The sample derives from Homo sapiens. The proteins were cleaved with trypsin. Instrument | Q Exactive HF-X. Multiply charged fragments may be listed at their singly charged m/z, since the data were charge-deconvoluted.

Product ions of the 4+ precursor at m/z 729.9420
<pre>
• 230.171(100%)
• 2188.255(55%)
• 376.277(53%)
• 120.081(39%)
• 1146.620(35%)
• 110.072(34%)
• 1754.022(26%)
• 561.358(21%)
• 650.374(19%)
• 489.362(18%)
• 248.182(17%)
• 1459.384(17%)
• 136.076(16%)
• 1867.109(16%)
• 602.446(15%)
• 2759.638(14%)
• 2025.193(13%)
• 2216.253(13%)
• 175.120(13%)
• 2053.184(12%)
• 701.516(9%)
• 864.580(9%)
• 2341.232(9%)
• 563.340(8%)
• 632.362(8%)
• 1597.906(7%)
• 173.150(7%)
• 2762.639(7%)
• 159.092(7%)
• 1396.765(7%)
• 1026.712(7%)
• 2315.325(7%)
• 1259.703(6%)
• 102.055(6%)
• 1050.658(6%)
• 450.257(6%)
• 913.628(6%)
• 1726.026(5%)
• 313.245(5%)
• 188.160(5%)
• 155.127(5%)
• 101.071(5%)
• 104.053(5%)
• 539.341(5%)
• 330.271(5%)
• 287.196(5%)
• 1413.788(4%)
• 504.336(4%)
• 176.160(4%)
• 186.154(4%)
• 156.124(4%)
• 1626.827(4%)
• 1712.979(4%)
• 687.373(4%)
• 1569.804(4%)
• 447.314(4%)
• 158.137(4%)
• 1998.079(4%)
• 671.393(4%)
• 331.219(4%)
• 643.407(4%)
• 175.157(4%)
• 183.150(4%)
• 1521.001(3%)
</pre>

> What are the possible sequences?
* (+229.16)-NK(+229.16)SNEDLHK(+229.16)LWYVLLK(+229.16) 99%

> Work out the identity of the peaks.
y1+ at 376.277; y2+ at 489.362; y3+ at 602.446; y4+ at 701.516; y5+ at 864.580; y6+ at 1050.658; y8+ at 1521.001; b6+ at 1146.620; b7+ at 1259.703; b8+ at 1396.765; b9+ at 1754.022; b10+ at 1867.109; b11+ at 2053.184; b12+ at 2216.253; b13+ at 2315.325; a9+ at 1726.026; a11+ at 2025.193; a12+ at 2188.255; E immonium at 102.055; H immonium at 110.072; Y immonium at 136.076; W immonium at 159.092; intact tag at 230.171

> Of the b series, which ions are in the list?
b6, b7, b8, b9, b10, b11, b12 and b13.